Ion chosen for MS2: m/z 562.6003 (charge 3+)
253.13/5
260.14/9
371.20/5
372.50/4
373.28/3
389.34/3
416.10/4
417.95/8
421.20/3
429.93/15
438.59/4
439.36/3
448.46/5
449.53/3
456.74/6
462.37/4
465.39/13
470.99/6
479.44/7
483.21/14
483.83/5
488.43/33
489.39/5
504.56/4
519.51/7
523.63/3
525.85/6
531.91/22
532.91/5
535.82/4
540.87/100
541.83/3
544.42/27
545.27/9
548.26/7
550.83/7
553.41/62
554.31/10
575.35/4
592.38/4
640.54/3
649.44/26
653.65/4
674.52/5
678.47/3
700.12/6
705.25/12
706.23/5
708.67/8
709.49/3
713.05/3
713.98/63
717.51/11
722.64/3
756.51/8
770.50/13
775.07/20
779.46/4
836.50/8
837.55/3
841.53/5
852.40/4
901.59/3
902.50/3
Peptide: HDQGLWDRSSDELK (secure, 99%)
Mods: none
Precursor mass error: -0.9 ppm
Share of listed intensity explained: 25%
Bond coverage: 7 of 13
Protein match: Uncharacterized protein YwhD (ywhD, P70996)
Protein positions: 151-164
Measured neutral mass: 1684.779 Da
Labelled peaks: 253.13 = b(2); 260.14 = y(2); 649.44 = b(11)^2+; 678.47 = y(6); 705.25 = b(12)-NH3^2+ or b(12)-H2O^2+; 713.98 = b(12)^2+; 717.51 = y(12)^2+; 770.50 = b(13)^2+; 775.07 = y(13)^2+; 852.40 = b(7)

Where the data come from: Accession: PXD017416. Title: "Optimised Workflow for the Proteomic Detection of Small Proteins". Sampled organism(s): Bacillus subtilis subsp. subtilis str. 168. The sample: strain: 168 trp+; material: cells; extract: Lys-C digest; method: LTQ Orbitrap Elite, CID. Fragmentation by CID. MS2 resolution: low (0.5 m/z tolerance).